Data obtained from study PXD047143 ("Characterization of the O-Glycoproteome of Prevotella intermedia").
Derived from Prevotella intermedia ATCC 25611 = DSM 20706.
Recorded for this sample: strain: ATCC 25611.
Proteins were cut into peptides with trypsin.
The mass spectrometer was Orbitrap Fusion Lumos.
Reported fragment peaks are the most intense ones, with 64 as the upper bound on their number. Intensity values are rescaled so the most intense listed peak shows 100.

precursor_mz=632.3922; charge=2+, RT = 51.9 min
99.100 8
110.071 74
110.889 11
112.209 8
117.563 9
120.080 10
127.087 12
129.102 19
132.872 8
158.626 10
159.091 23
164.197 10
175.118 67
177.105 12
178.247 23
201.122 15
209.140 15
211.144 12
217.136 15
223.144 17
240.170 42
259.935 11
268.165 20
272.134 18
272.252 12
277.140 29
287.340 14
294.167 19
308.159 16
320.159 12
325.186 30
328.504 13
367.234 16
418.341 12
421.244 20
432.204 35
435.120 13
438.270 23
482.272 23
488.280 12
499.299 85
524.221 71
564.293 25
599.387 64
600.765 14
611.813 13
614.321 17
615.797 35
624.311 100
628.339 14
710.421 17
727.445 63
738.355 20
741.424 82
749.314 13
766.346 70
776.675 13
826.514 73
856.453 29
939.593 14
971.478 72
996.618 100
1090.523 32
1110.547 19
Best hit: (+26)-QLGLVQPITLR
P(correct): 0.65
Not ruled out: nothing close
Matched peaks: 996.618 y9; 826.514 y7; 175.118 y1; 599.387 y5; 727.445 y6; 240.170 a2; 325.186 b3; 438.270 b4; 268.165 b2; 421.244 b4-NH3; 710.421 y6-NH3; 308.159 b3-NH3; 939.593 y8; 127.087 a1